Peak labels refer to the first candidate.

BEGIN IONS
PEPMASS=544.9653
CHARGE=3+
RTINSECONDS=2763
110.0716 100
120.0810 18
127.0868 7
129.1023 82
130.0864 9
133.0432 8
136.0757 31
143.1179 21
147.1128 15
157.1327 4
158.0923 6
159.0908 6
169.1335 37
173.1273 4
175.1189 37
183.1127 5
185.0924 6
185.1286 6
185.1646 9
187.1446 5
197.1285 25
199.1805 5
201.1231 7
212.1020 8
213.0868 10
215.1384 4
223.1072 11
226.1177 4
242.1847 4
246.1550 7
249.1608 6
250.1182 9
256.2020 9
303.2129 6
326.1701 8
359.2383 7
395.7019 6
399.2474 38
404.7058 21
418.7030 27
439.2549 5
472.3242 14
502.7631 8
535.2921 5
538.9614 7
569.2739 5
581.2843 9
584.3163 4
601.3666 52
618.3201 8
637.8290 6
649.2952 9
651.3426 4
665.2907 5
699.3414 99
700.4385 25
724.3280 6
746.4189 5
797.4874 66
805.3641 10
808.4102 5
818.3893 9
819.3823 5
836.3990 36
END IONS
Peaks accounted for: 175.1189 y1 +R | 246.1550 y2 +A | 359.2383 y3 +L | 472.3242 y4 +L | 601.3666 y5 +E | 700.4385 y6 +V | 797.4874 y7 +P | 399.2474 y7++ | 584.3163 b5 | 699.3414 b6 +D | 836.3990 b7 +H | 418.7030 b7++ | 581.2843 b10++ +PVE | 637.8290 b11++ +L | 158.0923 y1-NH3 | 818.3893 b7-H2O | 819.3823 b7-NH3 | 808.4102 a7 | 538.9614 parent-H2O+++ | 157.1327 internal LA-CO | 169.1335 internal PV-CO | 185.1286 internal LA | 197.1285 internal PV | 326.1701 internal PVE | 439.2549 internal PVEL | 110.0716 immonium H
Potential peptides:
* (+57.02)-RLEAGDHPVELLAR (confidence 50%)
* RLE(+57.02)AGDHPVELLAR (confidence 5%)
The fragments leave the site open.
Neutral mass: 1631.874 Da

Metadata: organism=Homo sapiens. Experimental condition: strain: LN308 glioblastoma cell line; material: conditioned medium (secretome); medium: serum-free DMEM; extract: ethanol-precipitated proteins, tryptic digest. The digestion used trypsin. The instrument was Q Exactive, and the fragmentation method was HCD.